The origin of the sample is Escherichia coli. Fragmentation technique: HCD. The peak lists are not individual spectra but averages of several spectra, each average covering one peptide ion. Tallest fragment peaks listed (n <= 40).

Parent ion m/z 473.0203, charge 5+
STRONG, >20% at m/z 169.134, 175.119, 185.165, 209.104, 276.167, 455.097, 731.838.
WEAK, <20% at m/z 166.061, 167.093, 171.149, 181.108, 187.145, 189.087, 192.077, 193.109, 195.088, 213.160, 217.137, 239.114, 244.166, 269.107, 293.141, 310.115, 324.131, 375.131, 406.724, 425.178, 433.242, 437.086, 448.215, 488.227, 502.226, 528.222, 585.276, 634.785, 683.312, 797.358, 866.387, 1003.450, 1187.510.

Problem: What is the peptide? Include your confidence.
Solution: VLMTDAHMPPHQHGSHHGDTR (almost certain, 99%)

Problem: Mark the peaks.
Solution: internal HG-CO 167.093; y1 175.119; internal AH-CO 181.108; a2 185.165; internal HG 195.088; internal AH 209.104; b2 213.160; internal HM 269.107; y2 276.167; y5^2+ 293.141; internal HGD 310.115; internal DAH 324.131; internal TDAH 425.178; y4 448.215; y13^3+ 488.227; y9^2+ 502.226; y5 585.276; y11^2+ 634.785; y12^2+ 683.312; y13^2+ 731.838; y14^2+ 797.358; y8 866.387; y9 1003.450

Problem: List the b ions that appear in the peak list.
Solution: b2.

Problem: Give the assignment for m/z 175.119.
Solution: m/z 175.119 is due to y1, that is, the last residue (R), charge 1+.

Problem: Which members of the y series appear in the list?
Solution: y1, y2, y4, y5, y8, y9, y11, y12, y13 and y14.

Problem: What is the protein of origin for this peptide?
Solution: N-methyl-L-tryptophan oxidase (solA, P40874), residues 28 to 48.